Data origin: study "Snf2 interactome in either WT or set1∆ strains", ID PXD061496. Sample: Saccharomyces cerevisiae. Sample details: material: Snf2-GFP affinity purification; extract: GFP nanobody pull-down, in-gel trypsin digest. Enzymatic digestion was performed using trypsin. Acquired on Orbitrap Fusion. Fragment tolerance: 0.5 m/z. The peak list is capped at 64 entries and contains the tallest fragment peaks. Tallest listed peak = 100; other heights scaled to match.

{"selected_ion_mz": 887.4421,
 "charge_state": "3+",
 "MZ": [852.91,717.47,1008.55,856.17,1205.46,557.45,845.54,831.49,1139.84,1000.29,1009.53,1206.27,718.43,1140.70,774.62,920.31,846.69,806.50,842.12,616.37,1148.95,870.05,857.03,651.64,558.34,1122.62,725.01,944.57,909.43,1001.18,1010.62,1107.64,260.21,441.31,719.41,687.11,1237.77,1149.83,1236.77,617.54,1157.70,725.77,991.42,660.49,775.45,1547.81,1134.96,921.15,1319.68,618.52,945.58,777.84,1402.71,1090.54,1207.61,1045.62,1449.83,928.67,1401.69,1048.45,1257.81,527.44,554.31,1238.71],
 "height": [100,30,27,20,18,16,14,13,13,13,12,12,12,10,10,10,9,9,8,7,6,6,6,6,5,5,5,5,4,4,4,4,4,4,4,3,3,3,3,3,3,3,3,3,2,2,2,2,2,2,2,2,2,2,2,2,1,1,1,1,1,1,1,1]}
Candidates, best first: {"E[Carbamidomethyl]NSESTTQGGNVNLDNTAVGKAAVVK": 0.15, "[Carbamidomethyl]-ENSESTTQGGNVNLDNTAVGKAAVVK": 0.15, "ENSE[Carbamidomethyl]STTQGGNVNLDNTAVGKAAVVK": 0.05}
Ions assigned under the best match:
y17³⁺	557.45
y25²⁺	1237.77
b7	806.50
b9 +QG	991.42
b10 +G	1048.45